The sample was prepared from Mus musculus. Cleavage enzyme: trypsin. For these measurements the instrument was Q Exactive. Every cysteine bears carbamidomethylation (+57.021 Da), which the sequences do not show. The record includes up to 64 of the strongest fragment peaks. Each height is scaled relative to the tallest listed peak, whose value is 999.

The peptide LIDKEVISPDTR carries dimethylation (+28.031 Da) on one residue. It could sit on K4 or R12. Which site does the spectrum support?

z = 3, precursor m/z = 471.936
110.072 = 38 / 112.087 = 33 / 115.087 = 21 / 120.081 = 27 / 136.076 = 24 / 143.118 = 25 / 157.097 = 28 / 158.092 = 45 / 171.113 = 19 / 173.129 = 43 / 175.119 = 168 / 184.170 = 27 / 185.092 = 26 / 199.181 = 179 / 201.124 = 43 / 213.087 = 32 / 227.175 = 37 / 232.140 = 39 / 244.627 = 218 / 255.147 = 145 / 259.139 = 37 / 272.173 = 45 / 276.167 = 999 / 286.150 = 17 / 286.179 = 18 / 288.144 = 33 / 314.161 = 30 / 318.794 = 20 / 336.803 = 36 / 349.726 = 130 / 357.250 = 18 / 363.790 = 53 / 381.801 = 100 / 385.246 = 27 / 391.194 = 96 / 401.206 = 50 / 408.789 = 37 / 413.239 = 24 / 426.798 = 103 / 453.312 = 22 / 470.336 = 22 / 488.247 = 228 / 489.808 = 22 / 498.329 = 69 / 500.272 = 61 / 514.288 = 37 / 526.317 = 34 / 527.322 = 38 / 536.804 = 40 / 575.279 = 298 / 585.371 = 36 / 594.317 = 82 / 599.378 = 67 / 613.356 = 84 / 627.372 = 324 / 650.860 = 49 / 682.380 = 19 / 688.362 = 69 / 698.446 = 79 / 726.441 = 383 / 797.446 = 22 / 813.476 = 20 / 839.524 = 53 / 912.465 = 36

The position is K4, as in LIDK[+28.0313]EVISPDTR. Take y2 at 276.167, b5 at 627.372 and b6 at 726.441: this evidence fits K4 and not R12.

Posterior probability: 0.90
Ion assignments: 175.12 is y1 +R | 276.17 is y2 +T | 391.19 is y3 +D | 488.25 is y4 +P | 244.63 is y4++ | 575.28 is y5 +S | 288.14 is y5++ | 688.36 is y6 +I | 536.80 is y9++ +K[+28.0313]EV | 594.32 is y10++ +D | 650.86 is y11++ +I | 227.18 is b2 +LI | 498.33 is b4 +DK[+28.0313] | 627.37 is b5 +E | 726.44 is b6 +V | 839.52 is b7 +I | 158.09 is y1-NH3 | 259.14 is y2-NH3 | 199.18 is a2 | 470.34 is a4 | 599.38 is a5 | 698.45 is a6 | 157.10 is internal SP-CO | 173.13 is internal IS-CO | 185.09 is internal SP | 201.12 is internal IS | 213.09 is internal PD | 286.18 is internal K[+28.0313]E | 385.25 is internal IDK[+28.0313] | 401.21 is internal DK[+28.0313]E | 500.27 is internal DK[+28.0313]EV | 514.29 is internal IDK[+28.0313]E | 112.09 is immonium R-NH3